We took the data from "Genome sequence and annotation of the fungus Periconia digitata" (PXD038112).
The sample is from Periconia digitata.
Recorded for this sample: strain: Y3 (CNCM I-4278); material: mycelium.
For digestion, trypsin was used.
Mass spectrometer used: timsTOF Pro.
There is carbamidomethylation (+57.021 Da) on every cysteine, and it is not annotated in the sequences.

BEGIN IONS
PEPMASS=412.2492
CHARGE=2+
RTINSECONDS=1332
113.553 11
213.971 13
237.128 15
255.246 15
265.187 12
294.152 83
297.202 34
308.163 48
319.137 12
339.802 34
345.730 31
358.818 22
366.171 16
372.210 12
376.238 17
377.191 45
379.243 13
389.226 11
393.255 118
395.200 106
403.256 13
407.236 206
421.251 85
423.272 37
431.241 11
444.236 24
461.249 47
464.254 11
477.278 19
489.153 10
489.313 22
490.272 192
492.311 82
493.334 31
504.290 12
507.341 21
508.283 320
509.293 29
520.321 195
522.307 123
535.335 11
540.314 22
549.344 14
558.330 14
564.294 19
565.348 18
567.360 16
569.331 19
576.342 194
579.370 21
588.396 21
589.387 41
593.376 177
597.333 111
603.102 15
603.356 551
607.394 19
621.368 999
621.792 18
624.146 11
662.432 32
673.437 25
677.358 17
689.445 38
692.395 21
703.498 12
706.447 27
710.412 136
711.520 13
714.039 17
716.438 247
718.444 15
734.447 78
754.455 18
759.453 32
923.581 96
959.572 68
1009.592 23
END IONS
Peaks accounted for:
y4 403.256
y5 +H 540.314
y6 +G 597.333
y7 +L 710.412
b4 421.251
b5 +V 520.321
b6 +T 621.368
b7 +I 734.447
y5-H2O 522.307
y7-H2O 692.395
b6-H2O 603.356
b7-H2O 716.438
a6 593.376
internal-GHV 294.152
internal-GHVT 395.200
internal-LGHV 407.236
ID: LLGHVTIA
How sure: 0.99
Modified residues: none; Elemental formula: C38H66N10O10; Calculated monoisotopic mass: 822.4963 Da; Precursor mass error: -15.2 ppm; Intensity explained: 59%; Cleavages seen: 7 of 7; Taxon: Periconia digitata